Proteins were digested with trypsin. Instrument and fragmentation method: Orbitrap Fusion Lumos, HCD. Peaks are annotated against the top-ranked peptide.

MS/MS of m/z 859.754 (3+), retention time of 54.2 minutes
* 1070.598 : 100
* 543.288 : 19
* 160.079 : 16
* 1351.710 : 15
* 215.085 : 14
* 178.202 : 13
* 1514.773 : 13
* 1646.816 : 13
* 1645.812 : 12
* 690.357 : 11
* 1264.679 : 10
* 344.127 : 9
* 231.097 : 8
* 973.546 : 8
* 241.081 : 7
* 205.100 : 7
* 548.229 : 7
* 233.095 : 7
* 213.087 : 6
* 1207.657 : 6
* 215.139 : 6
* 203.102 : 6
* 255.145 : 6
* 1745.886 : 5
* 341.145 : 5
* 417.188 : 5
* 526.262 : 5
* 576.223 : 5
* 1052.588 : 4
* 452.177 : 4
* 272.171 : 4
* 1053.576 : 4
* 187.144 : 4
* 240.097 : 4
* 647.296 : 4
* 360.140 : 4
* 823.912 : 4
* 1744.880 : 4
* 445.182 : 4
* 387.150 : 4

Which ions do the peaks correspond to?
272.171 y2, 543.288 y5, 690.357 y6, 973.546 y9, 1070.598 y10, 1207.657 y11, 1264.679 y12, 1351.710 y13, 1514.773 y14, 1645.812 y15, 1744.880 y16, 233.095 b2, 255.145 y2-NH3, 526.262 y5-NH3, 1052.588 y10-H2O, 1053.576 y10-NH3, 215.085 b2-H2O, 344.127 b3-H2O, 205.100 a2, 187.144 int(TL-CO), 203.102 int(TE-CO), 213.087 int(TE-H2O), 215.139 int(TL), 231.097 int(TE), 360.140 int(TEE), 387.150 int(EEQ), 445.182 int(YSGH), 1646.816 y15 iso1, 1745.886 y16 iso1

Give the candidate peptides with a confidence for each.
MTEEQTLVMYSGHPLGLFPSSPR
Certainty: 99%

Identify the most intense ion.
mz=1070.598; ion=y10; description=the last 10 residues (PLGLFPSSPR), charge 1+

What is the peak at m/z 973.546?
It is y9 at m/z 973.546: the last 9 residues (LGLFPSSPR), charge 1+.

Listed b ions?
b2.

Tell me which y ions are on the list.
y2, y5, y6, y9, y10, y11, y12, y13, y14, y15 and y16.